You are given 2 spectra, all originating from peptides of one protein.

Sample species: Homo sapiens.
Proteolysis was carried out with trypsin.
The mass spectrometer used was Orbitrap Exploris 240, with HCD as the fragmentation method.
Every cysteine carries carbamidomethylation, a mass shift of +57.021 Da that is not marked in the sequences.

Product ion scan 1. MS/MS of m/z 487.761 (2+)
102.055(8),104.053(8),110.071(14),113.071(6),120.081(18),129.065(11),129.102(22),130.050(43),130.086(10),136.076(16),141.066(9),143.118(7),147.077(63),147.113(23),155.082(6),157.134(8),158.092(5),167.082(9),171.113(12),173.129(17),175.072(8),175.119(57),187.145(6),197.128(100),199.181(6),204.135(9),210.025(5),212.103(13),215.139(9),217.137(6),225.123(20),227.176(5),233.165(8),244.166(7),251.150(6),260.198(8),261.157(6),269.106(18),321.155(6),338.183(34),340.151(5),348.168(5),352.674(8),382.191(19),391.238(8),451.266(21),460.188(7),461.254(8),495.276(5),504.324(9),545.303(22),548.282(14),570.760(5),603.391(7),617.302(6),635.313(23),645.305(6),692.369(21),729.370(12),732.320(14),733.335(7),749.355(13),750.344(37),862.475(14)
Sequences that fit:
1. MHLLYAVQ [almost certain]
Fragment ions:
imm M 104.053
imm H 110.071
y1-H2O 129.065
y1-NH3 130.050
imm Y 136.076
y1 147.077
b2 269.106
b3 382.191
b4 495.276
b6 729.370

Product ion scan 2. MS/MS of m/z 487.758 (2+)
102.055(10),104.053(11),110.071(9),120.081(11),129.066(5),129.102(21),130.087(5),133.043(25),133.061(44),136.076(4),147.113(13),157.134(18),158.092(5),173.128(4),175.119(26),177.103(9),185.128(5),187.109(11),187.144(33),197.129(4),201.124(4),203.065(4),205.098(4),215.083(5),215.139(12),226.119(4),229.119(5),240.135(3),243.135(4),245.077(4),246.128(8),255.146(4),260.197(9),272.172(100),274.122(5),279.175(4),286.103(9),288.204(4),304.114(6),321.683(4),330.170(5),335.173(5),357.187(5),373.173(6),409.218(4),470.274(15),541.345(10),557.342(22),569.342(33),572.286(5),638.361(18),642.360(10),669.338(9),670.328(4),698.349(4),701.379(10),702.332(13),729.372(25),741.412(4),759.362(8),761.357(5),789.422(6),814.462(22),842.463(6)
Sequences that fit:
1. RAELVCLN [highly likely]
Fragment ions:
imm E 102.055
imm C(cam) 133.043
y1 133.061
y2-NH3 229.119
b3 357.187
b4 470.274
a5 541.345
b5 569.342
a6 701.379
b6 729.372
a7 814.462
b7 842.463

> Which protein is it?
Ankycorbin (RAI14, Q9P0K7).

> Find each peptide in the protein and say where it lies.
RAELVCLN (463-470), MHLLYAVQ (948-955).

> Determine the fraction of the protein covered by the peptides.
Coverage: 16 of 980 residues, 2%.